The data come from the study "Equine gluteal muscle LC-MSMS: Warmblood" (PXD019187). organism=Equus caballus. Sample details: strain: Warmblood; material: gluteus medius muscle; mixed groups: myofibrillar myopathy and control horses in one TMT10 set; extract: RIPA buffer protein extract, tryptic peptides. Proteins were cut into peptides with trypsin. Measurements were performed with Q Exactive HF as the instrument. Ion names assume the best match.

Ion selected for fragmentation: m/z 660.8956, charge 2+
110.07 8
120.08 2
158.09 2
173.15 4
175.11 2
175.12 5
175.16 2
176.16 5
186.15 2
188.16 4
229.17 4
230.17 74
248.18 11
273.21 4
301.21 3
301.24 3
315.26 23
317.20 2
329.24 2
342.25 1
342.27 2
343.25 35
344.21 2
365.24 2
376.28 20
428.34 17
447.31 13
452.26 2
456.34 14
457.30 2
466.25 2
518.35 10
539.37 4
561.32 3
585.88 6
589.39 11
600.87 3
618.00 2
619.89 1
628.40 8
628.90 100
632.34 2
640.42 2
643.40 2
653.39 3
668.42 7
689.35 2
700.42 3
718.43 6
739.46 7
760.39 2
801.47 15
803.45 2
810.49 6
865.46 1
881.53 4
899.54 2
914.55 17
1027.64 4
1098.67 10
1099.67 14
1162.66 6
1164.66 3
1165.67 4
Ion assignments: y1 +K[TMT6plex] 376.28, y2 +A 447.31, y3 +A 518.35, y4 +A 589.39, y5 +E 718.43, y6 +M[Oxidation] 865.46, b1 +[TMT6plex]-I 343.25, b2 +I 456.34, b5 +M[Oxidation]EA 803.45, y5-H2O 700.42, y6-CH4SO 801.47, y7-CH4SO 914.55, b3-CH4SO 539.37, b4-CH4SO 668.42, b5-CH4SO 739.46, b6-CH4SO 810.49, b7-CH4SO 881.53, a1 315.26, a2 428.34, precursor-CH4SO^2 628.90, cleaved tag 230.17
Shortlist:
1) [TMT6plex]-IIM[Oxidation]EAAAK[TMT6plex] (very strong, 99%)
PTMs: a TMT 6/10/11-plex tag on the N-terminus, oxidation on M3 and a TMT 6/10/11-plex tag on K8
Formula: C53[13C]8H107N11[15N]2O16S
Bond coverage: 7 of 7
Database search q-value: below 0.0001
Residues the ladder does not order: none